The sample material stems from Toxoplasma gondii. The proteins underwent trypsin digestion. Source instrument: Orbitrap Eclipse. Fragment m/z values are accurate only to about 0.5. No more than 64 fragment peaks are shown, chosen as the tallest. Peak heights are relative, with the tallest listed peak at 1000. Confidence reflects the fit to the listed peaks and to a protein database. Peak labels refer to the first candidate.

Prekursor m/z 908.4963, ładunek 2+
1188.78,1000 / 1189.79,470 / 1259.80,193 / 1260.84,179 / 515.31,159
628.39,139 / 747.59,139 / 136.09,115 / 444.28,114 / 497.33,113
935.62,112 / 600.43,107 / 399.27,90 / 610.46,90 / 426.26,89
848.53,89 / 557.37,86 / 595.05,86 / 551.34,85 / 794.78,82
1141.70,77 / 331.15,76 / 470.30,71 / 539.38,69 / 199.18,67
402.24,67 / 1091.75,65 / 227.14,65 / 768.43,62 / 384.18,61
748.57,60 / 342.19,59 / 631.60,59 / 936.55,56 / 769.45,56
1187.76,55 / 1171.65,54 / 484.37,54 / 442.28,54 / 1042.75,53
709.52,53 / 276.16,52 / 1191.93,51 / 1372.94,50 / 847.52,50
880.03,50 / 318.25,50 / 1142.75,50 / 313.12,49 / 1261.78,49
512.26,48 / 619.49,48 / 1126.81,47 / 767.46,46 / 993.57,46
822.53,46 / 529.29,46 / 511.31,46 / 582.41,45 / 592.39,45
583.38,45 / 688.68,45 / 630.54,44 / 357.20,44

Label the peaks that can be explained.
y5 (551.34) | y7 (747.59) | y8 (848.53) | y9 (935.62) | y11 (1091.75) | y12 (1188.78) | y12++ (595.05) | y13 (1259.80) | y13++ (630.54) | y14 (1372.94) | y18++ (880.03) | b4 (331.15) | b5 (444.28) | b6 (557.37) | b7 (628.39) | y12-NH3 (1171.65) | b3-NH3 (199.18) | b4-H2O (313.12) | b5-H2O (426.26) | b6-H2O (539.38) | b7-H2O (610.46) | a6 (529.29) | a7 (600.43) | Y immonium (136.09) | y7 iso1 (748.57) | y9 iso1 (936.55) | y12 iso1 (1189.79) | y13 iso1 (1260.84)

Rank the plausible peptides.
GSADLLAPGVSTPVALGYK
Certainty: 0.99

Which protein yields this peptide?
Uncharacterized protein (TGME49_308860, A0A125YYN9), residues 507 to 525.

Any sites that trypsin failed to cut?
None present.

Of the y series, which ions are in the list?
y5, y7, y8, y9, y11, y12, y13, y14 and y18.

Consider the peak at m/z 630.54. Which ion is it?
The ion at m/z 630.54 is y13++, corresponding to the last 13 residues (APGVSTPVALGYK), charge 2+.